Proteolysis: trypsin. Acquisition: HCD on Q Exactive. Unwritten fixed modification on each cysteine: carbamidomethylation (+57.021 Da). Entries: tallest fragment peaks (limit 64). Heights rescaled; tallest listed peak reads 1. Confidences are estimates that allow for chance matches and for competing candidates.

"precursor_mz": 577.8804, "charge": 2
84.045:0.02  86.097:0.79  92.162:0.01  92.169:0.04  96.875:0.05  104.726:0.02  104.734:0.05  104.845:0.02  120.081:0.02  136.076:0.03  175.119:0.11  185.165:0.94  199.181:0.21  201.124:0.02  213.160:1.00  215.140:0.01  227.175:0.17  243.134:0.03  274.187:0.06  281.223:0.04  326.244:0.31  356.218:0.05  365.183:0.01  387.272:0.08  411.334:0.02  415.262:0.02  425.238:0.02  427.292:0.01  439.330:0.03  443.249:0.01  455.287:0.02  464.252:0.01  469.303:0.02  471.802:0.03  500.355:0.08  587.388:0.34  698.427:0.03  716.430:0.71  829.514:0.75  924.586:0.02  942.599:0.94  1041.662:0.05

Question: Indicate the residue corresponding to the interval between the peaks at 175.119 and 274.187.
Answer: The match is valine (V): gap 99.068, residue mass 99.068.

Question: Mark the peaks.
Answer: [(213.16, "b2"), (185.17, "a2"), (942.60, "y8"), (86.10, "imm L/I"), (829.51, "y7"), (716.43, "y6"), (587.39, "y5"), (326.24, "b3"), (199.18, "internal-IL-CO"), (227.18, "internal-IL"), (175.12, "y1"), (387.27, "y3"), (500.36, "y4"), (274.19, "y2"), (356.22, "internal-ILE"), (1041.66, "y9"), (439.33, "b4"), (471.80, "y8++"), (243.13, "internal-LE"), (455.29, "internal-VILE"), (411.33, "a4"), (415.26, "y7++"), (924.59, "y8-H2O"), (201.12, "internal-SI"), (84.05, "imm E-H2O"), (215.14, "internal-LE-CO"), (443.25, "internal-ILES")]

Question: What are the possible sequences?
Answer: LVILESILVR, secure, 99%

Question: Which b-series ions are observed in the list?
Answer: b2, b3 and b4.

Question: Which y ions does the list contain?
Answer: y1, y2, y3, y4, y5, y6, y7, y8 and y9.